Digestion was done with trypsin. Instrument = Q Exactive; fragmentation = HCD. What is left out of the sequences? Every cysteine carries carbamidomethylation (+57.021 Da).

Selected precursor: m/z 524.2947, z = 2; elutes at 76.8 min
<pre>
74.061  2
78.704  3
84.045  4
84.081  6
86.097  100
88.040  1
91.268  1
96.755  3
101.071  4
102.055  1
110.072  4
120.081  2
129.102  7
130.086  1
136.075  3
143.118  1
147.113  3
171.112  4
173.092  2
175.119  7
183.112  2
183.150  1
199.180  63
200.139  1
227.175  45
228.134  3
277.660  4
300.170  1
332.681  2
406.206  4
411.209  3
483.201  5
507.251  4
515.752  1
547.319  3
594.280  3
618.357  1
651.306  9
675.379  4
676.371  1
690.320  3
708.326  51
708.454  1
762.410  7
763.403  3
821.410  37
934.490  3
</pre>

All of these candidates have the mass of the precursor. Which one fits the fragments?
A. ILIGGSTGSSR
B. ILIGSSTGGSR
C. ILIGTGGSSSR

A (ILIGGSTGSSR). Count the b and y ions that match: 10 for A, 7 for B and 7 for C.

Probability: 99%
Annotation: 74.061 is imm T; 86.097 is imm L/I; 143.118 is internal IG-28; 171.112 is internal IG; 175.119 is y1; 199.180 is a2; 227.175 is b2; 228.134 is internal IGG; 406.206 is y4; 411.209 is y9^2+; 507.251 is y5; 594.280 is y6; 651.306 is y7; 690.320 is y8-18; 708.326 is y8; 821.410 is y9; 934.490 is y10